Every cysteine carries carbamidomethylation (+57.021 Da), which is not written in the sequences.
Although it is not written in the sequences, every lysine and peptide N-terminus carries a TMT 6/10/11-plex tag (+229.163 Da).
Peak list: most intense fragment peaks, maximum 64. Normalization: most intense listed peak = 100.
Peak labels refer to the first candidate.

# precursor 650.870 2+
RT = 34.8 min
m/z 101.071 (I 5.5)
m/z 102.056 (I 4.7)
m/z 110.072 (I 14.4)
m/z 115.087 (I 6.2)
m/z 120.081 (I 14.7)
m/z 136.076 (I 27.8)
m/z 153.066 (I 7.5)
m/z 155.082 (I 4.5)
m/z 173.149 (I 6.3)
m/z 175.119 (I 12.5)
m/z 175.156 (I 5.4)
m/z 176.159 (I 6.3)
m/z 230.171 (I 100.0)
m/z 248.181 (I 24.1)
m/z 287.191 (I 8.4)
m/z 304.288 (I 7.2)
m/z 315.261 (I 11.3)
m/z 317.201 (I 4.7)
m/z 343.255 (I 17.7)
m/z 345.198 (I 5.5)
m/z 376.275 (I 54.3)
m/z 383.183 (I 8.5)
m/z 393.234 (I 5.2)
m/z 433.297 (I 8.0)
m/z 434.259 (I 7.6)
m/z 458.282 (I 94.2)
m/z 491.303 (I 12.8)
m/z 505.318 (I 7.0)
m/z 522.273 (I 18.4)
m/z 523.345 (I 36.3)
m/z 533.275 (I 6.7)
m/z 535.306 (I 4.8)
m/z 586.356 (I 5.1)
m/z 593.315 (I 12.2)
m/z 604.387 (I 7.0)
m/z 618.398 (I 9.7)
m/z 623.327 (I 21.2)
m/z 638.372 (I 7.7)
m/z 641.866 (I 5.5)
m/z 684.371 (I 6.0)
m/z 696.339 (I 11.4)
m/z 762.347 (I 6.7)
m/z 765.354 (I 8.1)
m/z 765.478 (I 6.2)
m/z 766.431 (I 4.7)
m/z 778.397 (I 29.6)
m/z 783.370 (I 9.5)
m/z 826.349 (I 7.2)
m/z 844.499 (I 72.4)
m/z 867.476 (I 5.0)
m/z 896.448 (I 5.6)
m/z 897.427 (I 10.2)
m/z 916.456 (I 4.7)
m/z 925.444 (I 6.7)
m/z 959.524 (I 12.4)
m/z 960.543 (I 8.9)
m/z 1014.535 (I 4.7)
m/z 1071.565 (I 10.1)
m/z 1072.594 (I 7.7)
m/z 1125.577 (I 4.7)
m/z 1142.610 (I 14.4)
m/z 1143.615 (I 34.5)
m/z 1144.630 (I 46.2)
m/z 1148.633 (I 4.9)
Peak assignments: 376.28 [y1 +K]; 523.35 [y2 +F]; 638.37 [y3 +D]; 766.43 [y4 +Q]; 867.48 [y5 +T]; 1014.54 [y6 +F]; 287.19 [b1 +G]; 434.26 [b2 +F]; 535.31 [b3 +T]; 778.40 [b5 +QD]; 641.87 [parent-H2O(2+)]; 101.07 [Q immonium]; 120.08 [F immonium]; 230.17 [intact tag]
Peptide candidates:
1) GFTQDFK (99%)
Modifications: only the fixed ones
Molecular formula: C55[13C]8H95N11[15N]2O16
Share of listed intensity explained: 30%
Source protein: U4/U6.U5 tri-snRNP-associated protein 1 (Sart1, Q5XIW8)
Residues: 699-705
Organism: Rattus norvegicus
Precursor neutral mass: 1299.725 Da

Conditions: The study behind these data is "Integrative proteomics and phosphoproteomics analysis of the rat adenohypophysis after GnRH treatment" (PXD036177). The specimen is from Rattus norvegicus. Recorded for this sample: material: adenohypophysis; multiplexed conditions: negative control and GnRH (gonadorelin) treated. Proteins were subjected to digestion with trypsin. Instrument: Q Exactive HF (fragmentation by HCD).